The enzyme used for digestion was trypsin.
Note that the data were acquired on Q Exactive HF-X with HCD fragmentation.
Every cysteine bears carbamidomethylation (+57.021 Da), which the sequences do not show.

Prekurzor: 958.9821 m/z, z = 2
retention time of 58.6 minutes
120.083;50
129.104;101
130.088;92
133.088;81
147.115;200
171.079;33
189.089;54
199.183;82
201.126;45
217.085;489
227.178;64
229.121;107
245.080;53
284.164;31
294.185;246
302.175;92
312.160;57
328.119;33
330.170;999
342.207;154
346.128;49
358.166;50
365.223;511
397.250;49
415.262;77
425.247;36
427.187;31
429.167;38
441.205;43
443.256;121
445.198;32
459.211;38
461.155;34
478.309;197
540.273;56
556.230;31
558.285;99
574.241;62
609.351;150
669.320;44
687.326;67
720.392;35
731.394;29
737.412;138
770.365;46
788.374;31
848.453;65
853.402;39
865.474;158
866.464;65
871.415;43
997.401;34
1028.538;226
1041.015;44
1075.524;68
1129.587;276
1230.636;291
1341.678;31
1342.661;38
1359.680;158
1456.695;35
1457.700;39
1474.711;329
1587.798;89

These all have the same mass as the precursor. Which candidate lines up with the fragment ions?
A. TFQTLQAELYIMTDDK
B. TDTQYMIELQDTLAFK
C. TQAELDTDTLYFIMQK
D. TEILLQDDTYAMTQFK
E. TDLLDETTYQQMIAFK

Answer: E, TDLLDETTYQQMIAFK.

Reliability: near certain, 99%
Annotation:
120.083 imm F
129.104 y1-H2O+
130.088 y1-NH3+
147.115 y1+
189.089 a2+
199.183 int. LL-CO
201.126 int. DL-CO
217.085 b2+
227.178 int. LL
229.121 int. DL
245.080 int. DE
294.185 y2+
302.175 a3+
312.160 b3-H2O+
328.119 int. DET-H2O
330.170 b3+
342.207 int. DLL
346.128 int. DET
358.166 int. LDE
365.223 y3+
415.262 a4+
425.247 b4-H2O+
443.256 b4+
459.211 int. LDET
478.309 y4+
540.273 b5-H2O+
558.285 b5+
609.351 y5+
669.320 b6-H2O+
687.326 b6+
720.392 y6-NH3+
737.412 y6+
770.365 b7-H2O+
788.374 b7+
848.453 y7-NH3+
865.474 y7+
871.415 b8-H2O+
1028.538 y8+
1129.587 y9+
1230.636 y10+
1341.678 y11-H2O+
1342.661 y11-NH3+
1359.680 y11+
1456.695 y12-H2O+
1457.700 y12-H2O+ isotope
1474.711 y12+
1587.798 y13+